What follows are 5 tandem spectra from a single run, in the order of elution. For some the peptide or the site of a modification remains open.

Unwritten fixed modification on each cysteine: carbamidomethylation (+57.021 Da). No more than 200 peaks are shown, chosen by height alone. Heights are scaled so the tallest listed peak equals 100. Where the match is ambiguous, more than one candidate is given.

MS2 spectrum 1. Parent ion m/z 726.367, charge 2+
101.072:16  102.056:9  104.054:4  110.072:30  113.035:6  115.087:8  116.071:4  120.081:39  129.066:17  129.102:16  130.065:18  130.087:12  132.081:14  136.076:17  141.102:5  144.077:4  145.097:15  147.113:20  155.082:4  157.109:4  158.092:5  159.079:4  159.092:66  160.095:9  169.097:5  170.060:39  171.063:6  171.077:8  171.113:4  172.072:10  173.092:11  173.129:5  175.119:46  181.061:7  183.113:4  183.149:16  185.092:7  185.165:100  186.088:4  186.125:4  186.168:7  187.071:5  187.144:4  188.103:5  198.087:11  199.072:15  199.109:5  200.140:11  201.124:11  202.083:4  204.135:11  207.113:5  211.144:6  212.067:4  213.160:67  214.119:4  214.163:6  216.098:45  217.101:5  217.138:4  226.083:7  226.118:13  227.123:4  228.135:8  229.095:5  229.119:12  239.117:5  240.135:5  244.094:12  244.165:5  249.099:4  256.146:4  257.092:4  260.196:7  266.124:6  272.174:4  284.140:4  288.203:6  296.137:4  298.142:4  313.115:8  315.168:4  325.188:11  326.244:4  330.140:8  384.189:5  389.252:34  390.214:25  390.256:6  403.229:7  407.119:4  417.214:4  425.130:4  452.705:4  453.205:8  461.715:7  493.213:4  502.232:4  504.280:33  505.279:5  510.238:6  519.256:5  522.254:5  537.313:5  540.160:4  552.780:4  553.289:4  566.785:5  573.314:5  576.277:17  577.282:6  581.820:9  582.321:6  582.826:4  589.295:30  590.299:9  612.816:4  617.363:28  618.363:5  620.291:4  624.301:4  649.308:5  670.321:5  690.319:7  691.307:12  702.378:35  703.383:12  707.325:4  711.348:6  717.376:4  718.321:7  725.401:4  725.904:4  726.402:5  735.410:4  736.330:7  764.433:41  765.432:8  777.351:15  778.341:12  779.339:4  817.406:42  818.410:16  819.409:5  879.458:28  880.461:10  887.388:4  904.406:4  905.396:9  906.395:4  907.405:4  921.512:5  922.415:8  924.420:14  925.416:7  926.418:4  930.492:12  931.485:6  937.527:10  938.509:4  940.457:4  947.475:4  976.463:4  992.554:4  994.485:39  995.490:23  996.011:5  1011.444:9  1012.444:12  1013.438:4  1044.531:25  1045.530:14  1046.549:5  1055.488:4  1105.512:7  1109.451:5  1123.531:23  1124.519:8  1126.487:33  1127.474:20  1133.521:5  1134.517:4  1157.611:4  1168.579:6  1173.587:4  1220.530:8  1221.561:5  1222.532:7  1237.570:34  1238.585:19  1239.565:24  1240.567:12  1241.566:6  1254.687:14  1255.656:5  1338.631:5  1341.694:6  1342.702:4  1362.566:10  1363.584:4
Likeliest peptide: IVLN[Deamidated]SFSNGEWGK
Conf.: 0.50
Other contenders: IVLNSFSN[Deamidated]GEWGK (0.40)
Peak identities (first sequence):
185.165,a2
213.160,b2
159.092,imm W
120.081,imm F
1126.487,y10
390.214,y3
1239.565,y11
147.113,y1
576.277,y5
129.102,y1-H2O
777.351,y7
924.420,y8
1240.567,y11 M+1
130.087,y1-NH3
204.135,y2
102.056,imm E
1011.444,y9
160.095,imm W M+1
690.319,y6
186.168,a2 M+1
925.416,y8 M+1
1222.532,y11-NH3
1241.566,y11 M+2
214.163,b2 M+1
577.282,y5 M+1
1221.561,y11-H2O
519.256,y4
1109.451,y10-NH3
1338.631,y12
326.244,b3
620.291,y11^2
926.418,y8 M+2
186.125,y2-H2O
502.232,y4-NH3

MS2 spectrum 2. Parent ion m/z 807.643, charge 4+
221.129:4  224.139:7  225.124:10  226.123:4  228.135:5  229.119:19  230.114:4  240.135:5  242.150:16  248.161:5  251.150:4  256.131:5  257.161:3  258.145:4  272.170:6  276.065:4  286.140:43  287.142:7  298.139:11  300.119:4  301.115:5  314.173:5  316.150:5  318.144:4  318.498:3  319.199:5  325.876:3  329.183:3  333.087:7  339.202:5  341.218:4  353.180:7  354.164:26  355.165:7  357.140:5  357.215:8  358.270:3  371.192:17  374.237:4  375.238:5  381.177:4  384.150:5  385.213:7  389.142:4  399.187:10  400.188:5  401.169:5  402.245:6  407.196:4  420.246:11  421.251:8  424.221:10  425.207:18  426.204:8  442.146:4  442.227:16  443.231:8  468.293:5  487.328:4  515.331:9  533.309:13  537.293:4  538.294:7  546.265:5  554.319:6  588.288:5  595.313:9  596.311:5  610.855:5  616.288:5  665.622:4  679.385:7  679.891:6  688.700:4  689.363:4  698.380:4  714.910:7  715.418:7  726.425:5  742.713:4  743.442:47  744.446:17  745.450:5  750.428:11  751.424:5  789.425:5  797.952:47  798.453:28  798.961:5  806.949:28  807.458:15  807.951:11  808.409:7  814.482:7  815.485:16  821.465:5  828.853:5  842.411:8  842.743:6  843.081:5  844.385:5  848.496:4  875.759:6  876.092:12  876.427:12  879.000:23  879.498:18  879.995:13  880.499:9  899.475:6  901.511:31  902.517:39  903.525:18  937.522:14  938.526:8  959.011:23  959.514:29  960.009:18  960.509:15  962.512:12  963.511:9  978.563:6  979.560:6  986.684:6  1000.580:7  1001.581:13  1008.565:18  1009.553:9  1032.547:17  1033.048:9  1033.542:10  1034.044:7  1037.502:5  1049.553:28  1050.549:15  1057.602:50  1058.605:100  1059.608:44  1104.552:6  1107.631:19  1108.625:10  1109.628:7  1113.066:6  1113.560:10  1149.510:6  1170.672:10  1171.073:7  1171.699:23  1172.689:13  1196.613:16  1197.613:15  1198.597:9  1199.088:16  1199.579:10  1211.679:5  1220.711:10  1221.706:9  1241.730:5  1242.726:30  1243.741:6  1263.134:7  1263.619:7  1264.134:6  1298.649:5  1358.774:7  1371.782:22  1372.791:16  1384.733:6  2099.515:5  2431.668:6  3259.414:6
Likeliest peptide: VDAVDTTGAGDCFCGSLAAHLVAGHPISASIR with an M+2 precursor
Conf.: 0.99
Other contenders: nothing close
Backbone bonds with an ion: 17 of 31
Peak identities:
797.952,y16-H2O^2
743.442,y7
286.140,b3
959.514,y19^2 M+1
798.453,y16-H2O^2 M+1
879.000,y18^2
959.011,y19^2
1107.631,y11
960.009,y19^2 M+2
879.498,y18^2 M+1
1008.565,y10
1032.547,y20^2
744.446,y7 M+1
1199.088,y23^2 M+1
960.509,y19^2 M+3
937.522,y9
879.995,y18^2 M+2
533.309,y5
876.092,y26^3 M+1
876.427,y26^3 M+2
298.139,int(VDT-H2O)
750.428,y15^2
1108.625,y11 M+1
1199.579,y23^2 M+2
1033.542,y20^2 M+2
1220.711,y12
1033.048,y20^2 M+1
1198.597,y23^2
1221.706,y12 M+1
880.499,y18^2 M+3
357.215,a4
938.526,y9 M+1
287.142,b3 M+1
1034.044,y20^2 M+3
333.087,int(GDC)
385.213,b4
715.418,y14^2 M+1
714.910,y14^2
679.385,y13^2
1109.628,y11 M+2
554.319,y11^2
875.759,y26^3
679.891,y13^2 M+1
301.115,int(GAGD)
316.150,int(VDT)
375.238,y3
745.450,y7 M+2
610.855,y12^2
726.425,y7-NH3
798.961,y16-H2O^2 M+2
228.135,int(VAG)
401.169,int(DAVD)
341.218,int(LVAG)
688.700,y20^3
258.145,a3
230.114,int(TGA)
329.183,int(GSLA)

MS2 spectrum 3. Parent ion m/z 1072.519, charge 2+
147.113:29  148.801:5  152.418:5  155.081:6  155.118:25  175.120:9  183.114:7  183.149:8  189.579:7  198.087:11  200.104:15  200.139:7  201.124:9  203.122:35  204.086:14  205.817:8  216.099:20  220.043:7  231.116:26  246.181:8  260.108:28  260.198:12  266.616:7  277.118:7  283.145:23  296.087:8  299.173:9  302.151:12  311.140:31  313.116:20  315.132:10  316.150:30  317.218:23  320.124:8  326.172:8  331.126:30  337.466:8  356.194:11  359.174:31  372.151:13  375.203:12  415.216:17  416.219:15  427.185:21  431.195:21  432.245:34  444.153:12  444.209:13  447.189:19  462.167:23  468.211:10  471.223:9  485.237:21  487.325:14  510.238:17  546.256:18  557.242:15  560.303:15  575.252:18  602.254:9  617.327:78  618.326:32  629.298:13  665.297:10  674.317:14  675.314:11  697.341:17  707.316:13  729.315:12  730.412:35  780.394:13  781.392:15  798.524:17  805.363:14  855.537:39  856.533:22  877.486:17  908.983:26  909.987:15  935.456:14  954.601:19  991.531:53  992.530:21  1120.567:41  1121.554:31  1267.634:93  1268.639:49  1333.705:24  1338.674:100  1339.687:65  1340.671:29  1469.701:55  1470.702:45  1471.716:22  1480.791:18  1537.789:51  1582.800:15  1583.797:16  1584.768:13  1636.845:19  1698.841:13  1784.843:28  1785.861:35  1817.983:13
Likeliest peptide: VMQSDLMAFENFLGQDAVK with an M+1 precursor
Conf.: 0.99
Other contenders: nothing close
Backbone bonds with an ion: 16 of 18
Peak identities:
1338.674,y12
1267.634,y11
617.327,y6
1339.687,y12 M+1
1469.701,y13
991.531,y9
1268.639,y11 M+1
1470.702,y13 M+1
1120.567,y10
1785.861,y16 M+1
730.412,y7
203.122,a2
432.245,y4
618.326,y6 M+1
359.174,b3
316.150,int(SDL)
331.126,int(QSD)
147.113,y1
1784.843,y16
231.116,b2
317.218,y3
462.167,int(MQSD)
1471.716,y13 M+2
431.195,int(DLMA)
992.530,y9 M+1
313.116,int(QSD-H2O)
447.189,int(SDLM)
415.216,y4-NH3
877.486,y8
1583.797,y14 M+1
1582.800,y14
560.303,y5
805.363,b7
674.317,b6
444.209,int(QSDL)
372.151,int(GQDA)
375.203,int(NFL)
675.314,b6 M+1
315.132,int(QDA)
299.173,int(LGQ)
246.181,y2

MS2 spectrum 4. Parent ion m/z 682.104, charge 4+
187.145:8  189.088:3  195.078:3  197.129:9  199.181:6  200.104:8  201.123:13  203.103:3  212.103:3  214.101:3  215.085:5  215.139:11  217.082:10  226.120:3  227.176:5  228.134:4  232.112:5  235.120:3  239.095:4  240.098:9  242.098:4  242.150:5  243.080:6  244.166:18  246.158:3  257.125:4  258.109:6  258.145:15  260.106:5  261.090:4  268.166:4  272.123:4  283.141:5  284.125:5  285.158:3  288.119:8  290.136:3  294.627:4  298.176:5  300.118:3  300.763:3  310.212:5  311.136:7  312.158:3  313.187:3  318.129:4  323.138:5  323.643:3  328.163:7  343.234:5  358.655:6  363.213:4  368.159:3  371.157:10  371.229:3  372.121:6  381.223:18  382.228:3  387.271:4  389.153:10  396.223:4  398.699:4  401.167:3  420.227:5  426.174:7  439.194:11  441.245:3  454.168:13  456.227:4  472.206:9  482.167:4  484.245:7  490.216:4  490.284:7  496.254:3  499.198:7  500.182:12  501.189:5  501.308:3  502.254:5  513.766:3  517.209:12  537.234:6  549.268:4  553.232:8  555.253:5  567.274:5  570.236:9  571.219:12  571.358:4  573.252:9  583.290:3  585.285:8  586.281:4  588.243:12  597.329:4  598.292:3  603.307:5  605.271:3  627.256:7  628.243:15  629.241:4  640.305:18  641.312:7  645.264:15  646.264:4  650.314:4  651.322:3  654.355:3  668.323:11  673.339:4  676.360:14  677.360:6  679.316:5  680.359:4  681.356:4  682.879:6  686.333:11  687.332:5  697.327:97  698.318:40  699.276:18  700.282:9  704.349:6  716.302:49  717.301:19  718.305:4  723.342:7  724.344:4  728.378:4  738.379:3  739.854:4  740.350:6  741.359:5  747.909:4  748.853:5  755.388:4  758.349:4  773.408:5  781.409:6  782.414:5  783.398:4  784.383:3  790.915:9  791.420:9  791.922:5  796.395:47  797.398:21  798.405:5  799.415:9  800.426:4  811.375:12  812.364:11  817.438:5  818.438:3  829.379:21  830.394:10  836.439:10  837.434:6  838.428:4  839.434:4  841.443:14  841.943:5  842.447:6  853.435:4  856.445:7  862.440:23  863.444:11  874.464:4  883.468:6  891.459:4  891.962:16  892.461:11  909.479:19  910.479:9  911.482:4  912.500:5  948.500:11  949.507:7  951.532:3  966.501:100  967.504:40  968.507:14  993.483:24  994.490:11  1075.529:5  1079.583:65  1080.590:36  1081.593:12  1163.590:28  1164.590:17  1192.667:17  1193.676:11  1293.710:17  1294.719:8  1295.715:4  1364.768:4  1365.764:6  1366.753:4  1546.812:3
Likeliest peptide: QMEQAGAILTTSEATILGLVGGSDHPK with an M+1 precursor
Conf.: 0.99
Other contenders: nothing close
Backbone bonds with an ion: 23 of 26
Peak identities:
966.501,y10
697.327,y7
1079.583,y11
716.302,b7
796.395,y8
967.504,y10 M+1
1080.590,y11 M+1
797.398,y8 M+1
829.379,b8
717.301,b7 M+1
909.479,y9
699.276,b7-NH3
640.305,y6
244.166,y2
381.223,y3
1293.710,y13
1192.667,y12
891.962,y18^2
645.264,b6
628.243,b6-NH3
968.507,y10 M+2
841.443,y17^2
571.219,b5-NH3
811.375,b8-H2O
500.182,b4-NH3
588.243,b5
517.209,b4
1081.593,y11 M+2
948.500,y19^2
892.461,y18^2 M+1
215.139,int(LT)
1193.676,y12 M+1
812.364,b8-NH3
389.153,b3
217.082,int(SE)
197.129,int(LT-H2O)
791.420,y16^2 M+1
240.098,int(EQ-H2O)
790.915,y16^2
910.479,y9 M+1
700.282,b7-NH3 M+1
570.236,b5-H2O
1294.719,y13 M+1
288.119,int(SEA)
187.145,int(LT-CO)
200.104,int(QA)
499.198,b4-H2O
641.312,y6 M+1
627.256,b6-H2O
328.163,int(QAGA)
1365.764,y14 M+1
258.109,int(EQ)
842.447,y17^2 M+2
243.080,b2-NH3
372.121,b3-NH3
199.181,int(IL-CO)
232.112,a2
260.106,b2
501.189,b4-NH3 M+1
841.943,y17^2 M+1
242.150,int(GAI)
227.176,int(IL)
791.922,y16^2 M+2
679.316,y7-H2O
283.141,y5-H2O^2
798.405,y8 M+2
891.459,y9-H2O
1295.715,y13 M+2
718.305,b7 M+2
261.090,int(ME)
1364.768,y14
272.123,int(TTS-H2O)
398.699,y8^2
911.482,y9 M+2
257.125,int(QAG)
242.098,b2-H2O
318.129,int(TSE)
363.213,y3-H2O
646.264,b6 M+1
583.290,y5
300.118,int(TSE-H2O)
313.187,int(AGAI)
382.228,y3 M+1
189.088,int(TS)
235.120,int(HP)
496.254,y4
203.103,int(TT)
290.136,int(TTS)

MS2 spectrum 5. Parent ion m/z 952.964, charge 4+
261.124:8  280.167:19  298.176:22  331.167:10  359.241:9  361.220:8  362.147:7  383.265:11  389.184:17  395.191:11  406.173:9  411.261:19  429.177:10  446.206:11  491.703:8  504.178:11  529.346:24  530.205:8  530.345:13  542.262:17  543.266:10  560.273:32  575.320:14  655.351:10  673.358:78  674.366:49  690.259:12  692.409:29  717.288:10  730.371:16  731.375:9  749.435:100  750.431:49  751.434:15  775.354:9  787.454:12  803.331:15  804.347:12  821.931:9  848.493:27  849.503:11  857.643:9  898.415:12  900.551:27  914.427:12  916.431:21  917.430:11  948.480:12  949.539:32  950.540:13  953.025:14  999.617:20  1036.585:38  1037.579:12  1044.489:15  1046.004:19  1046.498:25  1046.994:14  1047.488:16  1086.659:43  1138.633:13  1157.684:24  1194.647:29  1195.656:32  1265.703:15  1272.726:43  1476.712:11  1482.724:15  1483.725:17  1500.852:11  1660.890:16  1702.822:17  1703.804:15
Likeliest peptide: FDPSLIPEMGSMGLLGAPYQGYGCAGTSTVGYGLIAR with an M+2 precursor
Conf.: 0.90
Other contenders: nothing close
Backbone bonds with an ion: 14 of 36
Peak identities:
749.435,y7
673.358,b6
674.366,b6 M+1
1036.585,y10
1195.656,y12 M+1
560.273,b5
949.539,y9
1194.647,y12
692.409,y6
848.493,y8
1046.498,y20^2 M+1
529.346,y5
298.176,int(PSL)
280.167,int(PSL-H2O)
1046.004,y20^2
411.261,int(PSLI)
1483.725,y15 M+1
1702.822,y17
542.262,b5-H2O
389.184,int(PYQ)
1047.488,y20^2 M+3
1265.703,y13
1482.724,y15
1046.994,y20^2 M+2
950.540,y9 M+1
530.345,y5 M+1
1037.579,y10 M+1
849.503,y8 M+1
446.206,int(PYQG)
543.266,b5-H2O M+1
655.351,b6-H2O
429.177,b4-H2O
359.241,y3
406.173,int(QGYG)
261.124,int(PY)

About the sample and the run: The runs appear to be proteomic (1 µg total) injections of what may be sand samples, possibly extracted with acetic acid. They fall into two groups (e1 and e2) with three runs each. Digestion: trypsin. Note that fragmentation was by HCD.